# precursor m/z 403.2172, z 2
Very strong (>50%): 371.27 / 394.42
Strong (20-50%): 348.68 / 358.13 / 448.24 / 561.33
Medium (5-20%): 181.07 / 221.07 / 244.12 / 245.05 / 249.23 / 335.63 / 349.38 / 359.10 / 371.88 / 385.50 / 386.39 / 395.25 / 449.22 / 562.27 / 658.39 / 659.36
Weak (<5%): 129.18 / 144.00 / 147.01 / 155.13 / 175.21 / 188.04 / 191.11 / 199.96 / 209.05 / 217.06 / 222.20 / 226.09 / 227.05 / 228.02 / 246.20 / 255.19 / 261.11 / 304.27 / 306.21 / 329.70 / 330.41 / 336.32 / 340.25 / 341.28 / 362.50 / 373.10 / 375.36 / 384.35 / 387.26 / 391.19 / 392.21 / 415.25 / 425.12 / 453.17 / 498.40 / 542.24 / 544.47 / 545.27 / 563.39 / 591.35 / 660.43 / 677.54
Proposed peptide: M(ox)PLGFPK
How sure: near certain
Mods: oxidation on M1; Formula: C38H60N8O9S; Error: -0.7 ppm; Cleavages seen: 5 of 6; From protein: Major intracellular serine protease (HNR31_003402, A0A7V9Z9R1); Taxon: Thermaerobacillus caldiproteolyticus; Observed mass: 804.420 Da; Termini: one end was not made by the enzyme; Stretches of unproven order: P6-K7
Matched peaks: 129.18 (y1-H2O), 226.09 (y2-H2O), 244.12 (y2), 245.05 (b2), 329.70 (y6(2+)), 358.13 (b3), 359.10 (b3+i), 391.19 (y3), 394.42 (p-H2O(2+)), 448.24 (y4), 449.22 (y4+i), 561.33 (y5), 562.27 (b5), 563.39 (b5+i), 658.39 (y6)

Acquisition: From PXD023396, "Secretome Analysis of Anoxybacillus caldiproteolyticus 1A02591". Organism: Thermaerobacillus caldiproteolyticus. The sample: strain: 1A02591; material: culture supernatant (secretome); medium: casein medium (0.3% casein, 0.2% yeast extract, artificial seawater, pH 7.5); time: 12 h growth at 55°C; extract: TCA/acetone precipitated proteins, trypsin digest; genome: JAEILW000000000. Enzyme used for proteolysis: trypsin. The measurements used LTQ Orbitrap Elite as the mass spectrometer and CID for fragmentation. MS2 resolution: low (0.5 m/z tolerance).